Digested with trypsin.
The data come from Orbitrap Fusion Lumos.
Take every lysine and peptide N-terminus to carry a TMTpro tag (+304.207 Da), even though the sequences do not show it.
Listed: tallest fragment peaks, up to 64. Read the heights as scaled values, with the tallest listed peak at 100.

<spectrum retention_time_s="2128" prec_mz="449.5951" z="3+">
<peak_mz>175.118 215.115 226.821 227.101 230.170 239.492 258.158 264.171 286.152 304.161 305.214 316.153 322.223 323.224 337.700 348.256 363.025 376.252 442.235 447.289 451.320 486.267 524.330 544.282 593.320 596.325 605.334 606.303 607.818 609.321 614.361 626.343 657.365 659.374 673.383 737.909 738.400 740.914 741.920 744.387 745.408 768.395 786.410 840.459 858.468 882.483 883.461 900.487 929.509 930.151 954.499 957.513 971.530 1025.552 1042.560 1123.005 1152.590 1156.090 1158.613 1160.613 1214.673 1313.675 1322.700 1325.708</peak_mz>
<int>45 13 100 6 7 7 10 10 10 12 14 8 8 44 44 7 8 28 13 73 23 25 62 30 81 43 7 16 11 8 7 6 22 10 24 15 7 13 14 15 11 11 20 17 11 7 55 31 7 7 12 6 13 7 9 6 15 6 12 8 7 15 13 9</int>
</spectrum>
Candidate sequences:
  AAPEITRER [near certain, 99%]
Mods: only the fixed ones
Formula: C51[13C]7H100N16[15N]2O18
Monoisotopic mass: 1345.7639 Da
Error: -0.3 ppm
Explained intensity: 40%
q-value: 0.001
Observed mass: 1345.763 Da
Peaks accounted for: 447.29 = b2, 883.46 = y7-NH3, 175.12 = y1, 337.70 = y5²⁺, 900.49 = y7, 544.28 = y4-NH3, 376.25 = b1, 486.27 = y8²⁺, 673.38 = b4, 657.37 = y5-NH3, 786.41 = y6-NH3, 305.21 = whole tag, 971.53 = y8, 442.24 = y7-NH3²⁺, 304.16 = y2, 954.50 = y8-NH3, 286.15 = y2-H2O, 882.48 = y7-H2O, 348.26 = a1